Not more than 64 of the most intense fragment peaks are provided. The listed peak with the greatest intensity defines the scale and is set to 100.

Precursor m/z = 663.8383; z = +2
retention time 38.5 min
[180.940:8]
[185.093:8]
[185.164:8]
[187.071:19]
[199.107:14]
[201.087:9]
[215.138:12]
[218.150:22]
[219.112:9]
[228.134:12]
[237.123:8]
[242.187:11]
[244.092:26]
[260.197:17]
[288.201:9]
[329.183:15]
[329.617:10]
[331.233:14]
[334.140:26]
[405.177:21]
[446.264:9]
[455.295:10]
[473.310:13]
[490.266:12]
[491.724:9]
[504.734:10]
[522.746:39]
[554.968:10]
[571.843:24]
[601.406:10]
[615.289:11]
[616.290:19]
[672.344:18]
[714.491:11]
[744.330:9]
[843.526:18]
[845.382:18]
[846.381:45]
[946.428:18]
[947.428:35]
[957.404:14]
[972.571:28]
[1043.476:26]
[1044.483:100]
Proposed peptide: GLLPTTEYYNR
Est. probability: 0.90
Mass error: +0.4 ppm
Backbone bonds with an ion: 5 of 10
Protein match: Penicillin-binding protein 2 (mrdA, Q8KEW6)
Fragment matches:
[180.940:8] "?"
[185.093:8] "?"
[185.164:8] "?"
[187.071:19] "?"
[199.107:14] "?"
[201.087:9] "?"
[215.138:12] "?"
[218.150:22] "?"
[219.112:9] "?"
[228.134:12] "?"
[237.123:8] "?"
[242.187:11] "?"
[244.092:26] "?"
[260.197:17] "?"
[288.201:9] "?"
[329.183:15] "?"
[329.617:10] "?"
[331.233:14] "?"
[334.140:26] "?"
[405.177:21] "?"
[446.264:9] "?"
[455.295:10] "?"
[473.310:13] "?"
[490.266:12] "?"
[491.724:9] "?"
[504.734:10] "?"
[522.746:39] "?"
[554.968:10] "?"
[571.843:24] "?"
[601.406:10] "?"
[615.289:11] "y4"
[616.290:19] "?"
[672.344:18] "?"
[714.491:11] "?"
[744.330:9] "y5"
[843.526:18] "?"
[845.382:18] "y6"
[846.381:45] "?"
[946.428:18] "y7"
[947.428:35] "?"
[957.404:14] "?"
[972.571:28] "?"
[1043.476:26] "y8"
[1044.483:100] "?"

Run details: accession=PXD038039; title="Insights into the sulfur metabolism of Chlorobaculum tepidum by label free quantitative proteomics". Species: Chlorobaculum tepidum TLS. Experimental condition: material: extracellular sulfur globules; time: 20 hours post incubation. The protease here was trypsin. Which fragmentation method? HCD.